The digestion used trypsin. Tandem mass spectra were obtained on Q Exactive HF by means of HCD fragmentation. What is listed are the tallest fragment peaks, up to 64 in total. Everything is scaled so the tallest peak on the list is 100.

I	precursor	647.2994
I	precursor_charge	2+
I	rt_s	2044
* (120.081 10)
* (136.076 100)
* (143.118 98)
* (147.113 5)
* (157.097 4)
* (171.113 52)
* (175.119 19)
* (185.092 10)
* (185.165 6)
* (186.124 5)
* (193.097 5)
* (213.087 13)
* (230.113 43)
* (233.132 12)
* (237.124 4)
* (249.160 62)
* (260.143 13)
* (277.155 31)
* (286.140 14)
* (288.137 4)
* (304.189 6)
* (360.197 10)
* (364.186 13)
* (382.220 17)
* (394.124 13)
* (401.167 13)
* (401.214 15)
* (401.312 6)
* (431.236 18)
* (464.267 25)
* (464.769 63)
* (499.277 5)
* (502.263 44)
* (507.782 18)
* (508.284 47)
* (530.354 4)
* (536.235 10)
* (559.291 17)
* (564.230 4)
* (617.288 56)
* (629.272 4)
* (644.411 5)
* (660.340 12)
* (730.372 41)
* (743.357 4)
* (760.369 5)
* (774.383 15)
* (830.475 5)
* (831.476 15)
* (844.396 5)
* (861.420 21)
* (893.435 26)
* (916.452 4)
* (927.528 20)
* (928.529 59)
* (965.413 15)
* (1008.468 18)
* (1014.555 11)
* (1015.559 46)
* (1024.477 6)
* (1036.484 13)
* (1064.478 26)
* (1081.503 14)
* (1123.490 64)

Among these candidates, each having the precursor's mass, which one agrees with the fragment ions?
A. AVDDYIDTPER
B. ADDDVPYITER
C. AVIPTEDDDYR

Which one? A, AVDDYIDTPER.

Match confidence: 99%
Fragment annotation: Imm-Y (136.076), a2 (143.118), y9 (1123.490), y5 (617.288), b2 (171.113), y4 (502.263), y6 (730.372), y7 (893.435), y1 (175.119), y8 (1008.468), y3 (401.214), b3 (286.140), int(DDY) (394.124), b4 (401.167), a5 (536.235), b5 (564.230)
Apparently also in the isolation window: YLSPGELDRIK (2+), giving y1 (147.113), b2 (277.155), b3 (364.186), y5 (644.411), y7 (830.475), y8 (927.528), y9 (1014.555)